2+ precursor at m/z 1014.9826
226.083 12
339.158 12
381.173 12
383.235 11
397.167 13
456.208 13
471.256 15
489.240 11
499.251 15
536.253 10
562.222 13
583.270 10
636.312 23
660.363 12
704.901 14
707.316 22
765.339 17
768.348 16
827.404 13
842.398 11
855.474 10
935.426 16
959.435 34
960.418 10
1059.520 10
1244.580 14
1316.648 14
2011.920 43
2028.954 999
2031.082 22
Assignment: AAENLGSAAWVGHEFQDAR
Conf.: 90%
Chemical formula: C88H129N27O29; Calculated monoisotopic mass: 2027.9450 Da; Error: +2.8 ppm; Explained intensity: 80%; Bonds covered: 6 of 18; Organism: Caulobacter vibrioides; Order taken from the database: A1-L5, G6-A9, W10-V11, G12-H13, Q16-R19
Assignments: 2028.954 = precursor, 959.435 = y8, 636.312 = y5, 765.339 = y6, 768.348 = b9-NH3, 935.426 = y17-NH3++, 499.251 = b5, 471.256 = a5, 1244.580 = y10, 489.240 = y4

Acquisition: The sample material stems from Caulobacter vibrioides NA1000. Digestion: trypsin. For these measurements the instrument was timsTOF Pro.